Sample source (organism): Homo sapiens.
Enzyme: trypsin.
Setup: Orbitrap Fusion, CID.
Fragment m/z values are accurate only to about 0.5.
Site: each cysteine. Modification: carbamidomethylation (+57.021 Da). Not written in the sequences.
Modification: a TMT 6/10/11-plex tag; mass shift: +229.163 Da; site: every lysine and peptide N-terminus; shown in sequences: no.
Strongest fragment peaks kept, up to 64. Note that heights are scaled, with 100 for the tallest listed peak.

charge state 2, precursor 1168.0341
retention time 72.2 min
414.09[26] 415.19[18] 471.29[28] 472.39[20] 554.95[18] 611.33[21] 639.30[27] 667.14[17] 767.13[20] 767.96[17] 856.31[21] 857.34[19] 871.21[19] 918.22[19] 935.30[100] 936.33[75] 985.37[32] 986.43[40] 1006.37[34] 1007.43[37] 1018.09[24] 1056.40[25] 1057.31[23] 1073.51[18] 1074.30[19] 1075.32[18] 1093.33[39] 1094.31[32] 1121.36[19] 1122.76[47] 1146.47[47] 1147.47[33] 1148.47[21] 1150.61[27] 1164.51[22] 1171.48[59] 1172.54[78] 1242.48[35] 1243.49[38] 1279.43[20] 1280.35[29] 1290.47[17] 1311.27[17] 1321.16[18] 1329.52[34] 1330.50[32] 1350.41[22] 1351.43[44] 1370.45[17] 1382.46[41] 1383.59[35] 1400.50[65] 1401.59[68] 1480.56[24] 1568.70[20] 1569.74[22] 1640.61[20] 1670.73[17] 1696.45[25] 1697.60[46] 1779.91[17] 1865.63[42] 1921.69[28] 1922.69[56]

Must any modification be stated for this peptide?
Negative.

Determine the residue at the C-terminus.
R, that is, arginine.

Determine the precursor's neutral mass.
2334.054 Da; that is (m/z − 1.00728) times 2.

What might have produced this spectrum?
ALGPAGCEADASAPATCAEMR
Probability correct: 0.99

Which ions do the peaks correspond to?
767.13 = y6; 935.30 = y8; 1006.37 = y9; 1093.33 = y10; 1164.51 = y11; 1279.43 = y12; 1350.41 = y13; 1696.45 = y16; 1921.69 = y19; 1018.09 = y20^2; 414.09 = b2; 471.29 = b3; 639.30 = b5; 856.31 = b7; 985.37 = b8; 1056.40 = b9; 1171.48 = b10; 1242.48 = b11; 1329.52 = b12; 1400.50 = b13; 1568.70 = b15; 918.22 = y8-NH3; 611.33 = a5; 936.33 = y8+i; 1094.31 = y10+i; 1330.50 = b12+i; 1401.59 = b13+i; 1569.74 = b15+i

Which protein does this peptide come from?
Agrin (AGRN, O00468), residues 885 to 905.

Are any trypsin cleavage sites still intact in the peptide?
No missed sites.

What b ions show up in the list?
b2, b3, b5, b7, b8, b9, b10, b11, b12, b13 and b15.